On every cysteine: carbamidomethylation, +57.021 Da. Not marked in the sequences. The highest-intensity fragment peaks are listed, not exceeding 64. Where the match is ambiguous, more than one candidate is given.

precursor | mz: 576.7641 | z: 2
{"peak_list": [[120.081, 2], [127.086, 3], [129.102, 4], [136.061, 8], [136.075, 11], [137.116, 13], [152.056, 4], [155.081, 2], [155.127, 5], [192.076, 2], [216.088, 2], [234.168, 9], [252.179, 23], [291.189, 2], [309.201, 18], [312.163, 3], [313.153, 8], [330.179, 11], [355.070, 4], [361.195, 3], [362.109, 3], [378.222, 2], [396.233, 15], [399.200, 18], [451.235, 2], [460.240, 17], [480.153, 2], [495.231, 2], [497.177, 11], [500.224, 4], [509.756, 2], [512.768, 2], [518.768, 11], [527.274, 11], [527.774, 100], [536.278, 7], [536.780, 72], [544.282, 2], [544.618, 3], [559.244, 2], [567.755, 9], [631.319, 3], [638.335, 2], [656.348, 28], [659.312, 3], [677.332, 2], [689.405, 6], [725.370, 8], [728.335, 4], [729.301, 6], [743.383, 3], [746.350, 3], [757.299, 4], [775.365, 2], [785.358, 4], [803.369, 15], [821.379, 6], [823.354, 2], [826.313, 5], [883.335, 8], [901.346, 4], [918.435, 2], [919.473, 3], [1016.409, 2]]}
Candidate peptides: {"YR(+10)S(ph)PYSGPK(+8)": "99%"}
Mass error: +0.4 ppm | Observed mass: 1151.514 Da
Matched peaks:
527.774  p-H3PO4 2+
656.348  y6
252.179  y2
399.200  b3-H3PO4
309.201  y3
803.369  b7-H3PO4
396.233  y4
137.116  y1-H2O
497.177  b3
136.075  Imm-Y
330.179  b2
234.168  y2-H2O
567.755  p-H2O 2+
313.153  b2-NH3
883.335  b7-H2O
725.370  y7-H3PO4
729.301  a5
155.127  y1
826.313  b6-H2O
901.346  b7
757.299  b5
746.350  b6-H3PO4
659.312  b5-H3PO4
127.086  int. GP-CO
480.153  b3-NH3
378.222  y4-H2O
638.335  y6-H2O
155.081  int. GP
495.231  y8 2+
823.354  y7
291.189  y3-H2O

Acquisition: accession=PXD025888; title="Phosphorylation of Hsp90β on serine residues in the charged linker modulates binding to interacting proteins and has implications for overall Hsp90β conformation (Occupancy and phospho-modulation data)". Species sampled: Homo sapiens. Acquired on Orbitrap Fusion.